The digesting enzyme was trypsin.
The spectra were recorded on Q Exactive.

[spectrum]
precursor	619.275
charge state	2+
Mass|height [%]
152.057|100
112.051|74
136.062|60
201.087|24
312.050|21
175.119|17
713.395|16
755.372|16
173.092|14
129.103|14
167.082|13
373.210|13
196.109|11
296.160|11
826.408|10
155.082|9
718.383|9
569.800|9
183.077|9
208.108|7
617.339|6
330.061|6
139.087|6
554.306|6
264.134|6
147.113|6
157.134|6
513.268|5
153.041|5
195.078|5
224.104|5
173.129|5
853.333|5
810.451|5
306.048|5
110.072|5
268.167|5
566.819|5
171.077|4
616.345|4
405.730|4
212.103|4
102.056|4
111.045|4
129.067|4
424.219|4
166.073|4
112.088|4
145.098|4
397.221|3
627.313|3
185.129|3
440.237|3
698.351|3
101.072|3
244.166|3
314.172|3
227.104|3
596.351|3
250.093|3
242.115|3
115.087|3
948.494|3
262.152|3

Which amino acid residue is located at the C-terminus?
Lysine, K.

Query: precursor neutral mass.
1236.535 Da, where the mass equals 2 times (m/z − 1.00728).

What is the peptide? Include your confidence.
1) EALAGANAS(+79.97)PEK (99%)

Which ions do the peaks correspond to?
y1 = 147.113, y3 = 373.210, b2 = 201.087, b3 = 314.172, b6 = 513.268, b7 = 627.313, b8 = 698.351, y1-H2O = 129.103, y8-H3PO4 = 755.372, y9-H3PO4 = 826.408, b2-H2O = 183.077, b3-H2O = 296.160, b5-H2O = 424.219, a1 = 102.056, a2 = 173.092